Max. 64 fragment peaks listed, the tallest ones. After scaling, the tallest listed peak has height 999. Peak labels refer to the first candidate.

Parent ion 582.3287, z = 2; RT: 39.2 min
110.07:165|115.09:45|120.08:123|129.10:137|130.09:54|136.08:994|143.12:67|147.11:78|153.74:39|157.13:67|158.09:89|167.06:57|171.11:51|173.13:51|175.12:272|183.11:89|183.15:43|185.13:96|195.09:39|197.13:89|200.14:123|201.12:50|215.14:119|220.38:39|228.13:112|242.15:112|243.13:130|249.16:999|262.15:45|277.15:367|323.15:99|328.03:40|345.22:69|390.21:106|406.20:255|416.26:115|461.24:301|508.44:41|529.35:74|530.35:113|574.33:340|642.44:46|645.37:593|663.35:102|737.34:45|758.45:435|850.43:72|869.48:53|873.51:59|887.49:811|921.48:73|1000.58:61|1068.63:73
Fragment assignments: [(136.08, "immonium Y"), (157.13, "internal IA-28"), (158.09, "y1-17"), (175.12, "y1"), (185.13, "internal IA"), (215.14, "internal LE-28"), (243.13, "internal LE"), (249.16, "a2"), (262.15, "y2"), (277.15, "b2"), (390.21, "y3"), (406.20, "b3"), (461.24, "y4"), (574.33, "y5"), (645.37, "y6"), (758.45, "y7"), (869.48, "y8-18"), (887.49, "y8"), (1000.58, "y9")]
Suggested sequence: YLEIALAQSR (confidence 90%)
Modifications: none
Calculated mass: 1162.6346 Da
Bonds covered: 9 of 9
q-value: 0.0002
Measured neutral mass: 1162.643 Da
Stretches of unproven order: none

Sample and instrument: Digestion of the proteins employed trypsin. MS instrument: Q Exactive | fragmentation: HCD.